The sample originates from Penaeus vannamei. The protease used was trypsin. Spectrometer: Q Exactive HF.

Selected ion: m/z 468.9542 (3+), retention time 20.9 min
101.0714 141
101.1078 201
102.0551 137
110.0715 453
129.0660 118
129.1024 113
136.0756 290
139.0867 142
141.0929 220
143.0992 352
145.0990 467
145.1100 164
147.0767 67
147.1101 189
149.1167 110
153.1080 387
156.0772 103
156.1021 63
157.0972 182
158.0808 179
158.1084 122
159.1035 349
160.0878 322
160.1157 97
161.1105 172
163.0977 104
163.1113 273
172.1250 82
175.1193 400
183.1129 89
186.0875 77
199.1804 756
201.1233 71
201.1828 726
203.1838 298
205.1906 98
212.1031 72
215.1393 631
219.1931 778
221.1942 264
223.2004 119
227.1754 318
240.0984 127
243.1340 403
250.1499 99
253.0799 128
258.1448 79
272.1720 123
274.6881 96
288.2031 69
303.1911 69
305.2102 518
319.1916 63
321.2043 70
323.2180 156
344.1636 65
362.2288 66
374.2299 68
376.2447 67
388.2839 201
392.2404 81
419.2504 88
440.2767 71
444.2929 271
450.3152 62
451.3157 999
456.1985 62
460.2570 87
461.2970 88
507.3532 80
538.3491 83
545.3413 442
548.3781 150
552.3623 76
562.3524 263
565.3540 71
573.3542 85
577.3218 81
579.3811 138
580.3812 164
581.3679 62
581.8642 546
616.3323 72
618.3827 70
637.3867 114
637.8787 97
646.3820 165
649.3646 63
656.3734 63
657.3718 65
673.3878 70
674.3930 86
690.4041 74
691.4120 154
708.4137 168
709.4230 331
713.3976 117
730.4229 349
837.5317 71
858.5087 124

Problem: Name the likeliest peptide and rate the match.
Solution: {"IEK[+304.2054]GQTGVIR": "99%"}

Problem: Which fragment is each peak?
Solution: [(215.1393, "a2"), (581.8642, "y8 2+"), (305.2102, "tag ion"), (545.3413, "y5"), (243.1340, "b2"), (175.1193, "y1"), (730.4229, "y7"), (444.2929, "y4"), (646.3820, "y9 2+"), (101.0714, "imm. Q"), (102.0551, "imm. E"), (713.3976, "y7-NH3"), (637.3867, "y9-H2O 2+"), (637.8787, "y9-NH3 2+"), (573.3542, "y8-NH3 2+"), (258.1448, "int(TGV)"), (288.2031, "y2"), (656.3734, "y6-NH3")]

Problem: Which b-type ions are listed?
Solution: b2.

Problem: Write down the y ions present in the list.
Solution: y1, y2, y4, y5, y7, y8 and y9.

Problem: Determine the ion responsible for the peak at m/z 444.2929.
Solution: At m/z 444.2929 the ion is y4, which denotes the last 4 residues (GVIR), charge 1+.